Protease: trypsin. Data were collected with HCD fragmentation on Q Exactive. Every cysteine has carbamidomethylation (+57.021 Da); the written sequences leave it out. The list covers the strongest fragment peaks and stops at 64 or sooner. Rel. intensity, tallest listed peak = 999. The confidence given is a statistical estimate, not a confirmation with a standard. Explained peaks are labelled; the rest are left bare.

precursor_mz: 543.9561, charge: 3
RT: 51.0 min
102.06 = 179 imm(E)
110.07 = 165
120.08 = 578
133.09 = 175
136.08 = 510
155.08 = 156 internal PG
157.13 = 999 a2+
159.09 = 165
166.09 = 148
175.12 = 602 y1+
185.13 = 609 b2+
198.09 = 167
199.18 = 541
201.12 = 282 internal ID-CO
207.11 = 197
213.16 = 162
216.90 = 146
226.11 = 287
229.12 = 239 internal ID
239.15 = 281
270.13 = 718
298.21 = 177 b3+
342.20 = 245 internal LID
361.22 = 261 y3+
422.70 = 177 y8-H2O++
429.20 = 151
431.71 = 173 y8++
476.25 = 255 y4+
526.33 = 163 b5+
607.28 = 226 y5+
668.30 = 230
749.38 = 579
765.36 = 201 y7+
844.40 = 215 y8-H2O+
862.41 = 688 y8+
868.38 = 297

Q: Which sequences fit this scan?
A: AILIDLEPGTMDSVR
Certainty: 0.99
Runners-up: nothing close

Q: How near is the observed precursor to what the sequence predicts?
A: The calculated m/z comes out at 543.9554, for an error of +1.3 ppm.